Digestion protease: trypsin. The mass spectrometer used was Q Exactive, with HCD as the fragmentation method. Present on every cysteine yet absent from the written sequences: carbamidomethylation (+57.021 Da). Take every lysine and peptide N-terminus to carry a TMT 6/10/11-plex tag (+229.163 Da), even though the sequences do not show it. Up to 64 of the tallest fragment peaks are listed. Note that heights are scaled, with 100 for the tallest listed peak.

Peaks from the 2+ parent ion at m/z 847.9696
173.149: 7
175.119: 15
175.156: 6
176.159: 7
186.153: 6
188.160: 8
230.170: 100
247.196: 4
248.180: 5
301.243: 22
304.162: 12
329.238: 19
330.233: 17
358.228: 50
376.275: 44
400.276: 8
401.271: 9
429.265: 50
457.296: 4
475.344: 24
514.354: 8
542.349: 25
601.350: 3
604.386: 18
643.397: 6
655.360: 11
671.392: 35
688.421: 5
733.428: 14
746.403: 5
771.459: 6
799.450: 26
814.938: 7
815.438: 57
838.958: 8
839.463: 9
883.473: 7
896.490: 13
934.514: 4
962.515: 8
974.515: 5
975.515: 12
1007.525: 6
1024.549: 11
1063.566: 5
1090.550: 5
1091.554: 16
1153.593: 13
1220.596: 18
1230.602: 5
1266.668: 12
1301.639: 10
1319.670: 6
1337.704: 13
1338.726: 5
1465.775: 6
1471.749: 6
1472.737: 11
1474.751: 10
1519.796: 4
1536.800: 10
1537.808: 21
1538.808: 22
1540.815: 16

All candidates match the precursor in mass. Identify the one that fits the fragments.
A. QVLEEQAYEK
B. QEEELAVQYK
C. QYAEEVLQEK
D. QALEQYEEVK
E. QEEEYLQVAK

The answer is QALEQYEEVK, option D.

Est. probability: 99%
Marked peaks:
230.170 → cleaved tag
358.228 → b1
429.265 → b2
376.275 → y1
671.392 → b4
799.450 → b5
542.349 → b3
475.344 → y2
1220.596 → b8
604.386 → y3
330.233 → a1
1091.554 → b7
733.428 → y4
1153.593 → y7
1337.704 → y9
896.490 → y5
1266.668 → y8
1024.549 → y6
839.463 → p-NH3 2+
401.271 → a2
962.515 → b6
514.354 → a3
838.958 → p-H2O 2+
771.459 → a5
1319.670 → b9
643.397 → a4
1007.525 → y6-NH3
1063.566 → a7
934.514 → a6